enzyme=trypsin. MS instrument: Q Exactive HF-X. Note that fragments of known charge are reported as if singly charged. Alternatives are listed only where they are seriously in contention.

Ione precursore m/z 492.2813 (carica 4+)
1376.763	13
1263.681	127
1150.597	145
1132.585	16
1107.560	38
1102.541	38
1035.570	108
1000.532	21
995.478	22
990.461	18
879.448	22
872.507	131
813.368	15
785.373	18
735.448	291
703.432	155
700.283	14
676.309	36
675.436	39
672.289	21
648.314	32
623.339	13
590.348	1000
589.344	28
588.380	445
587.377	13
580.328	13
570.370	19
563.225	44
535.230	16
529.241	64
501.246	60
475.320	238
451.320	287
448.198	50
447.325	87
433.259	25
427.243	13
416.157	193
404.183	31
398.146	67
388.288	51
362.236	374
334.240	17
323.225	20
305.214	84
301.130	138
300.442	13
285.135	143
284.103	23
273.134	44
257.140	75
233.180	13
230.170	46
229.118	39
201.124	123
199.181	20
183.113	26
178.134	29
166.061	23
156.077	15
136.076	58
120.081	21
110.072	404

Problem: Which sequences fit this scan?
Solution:
1. (tmtpro)-GIDILDYHFHK(tmtpro) (99%)

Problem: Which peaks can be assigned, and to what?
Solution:
590.348  b3
588.380  y2
110.072  imm. H
362.236  b1
735.448  y3
451.320  y1
475.320  b2
416.157  internal DYH
703.432  b4
1150.597  y6
285.135  internal HF
301.130  internal YH
872.507  y4
1263.681  y7
201.124  internal ID-CO
1035.570  y5
447.325  a2
305.214  tag ion
257.140  internal HF-CO
529.241  internal LDYH
136.076  imm. Y
448.198  internal YHF
273.134  internal YH-CO
563.225  internal DYHF
675.436  a4
229.118  internal ID
120.081  imm. F
570.370  y2-H2O
334.240  a1
1132.585  y6-H2O
1376.763  y8
623.339  y7-H2O++

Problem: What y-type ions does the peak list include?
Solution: y1, y2, y3, y4, y5, y6, y7 and y8.

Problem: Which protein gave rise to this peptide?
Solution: Stonin-1 (STON1, Q9Y6Q2), residues 479 to 489.

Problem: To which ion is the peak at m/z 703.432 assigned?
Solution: It is b4 at m/z 703.432: the first 4 residues (GIDI), charge 1+.

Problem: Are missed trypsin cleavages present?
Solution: None were missed.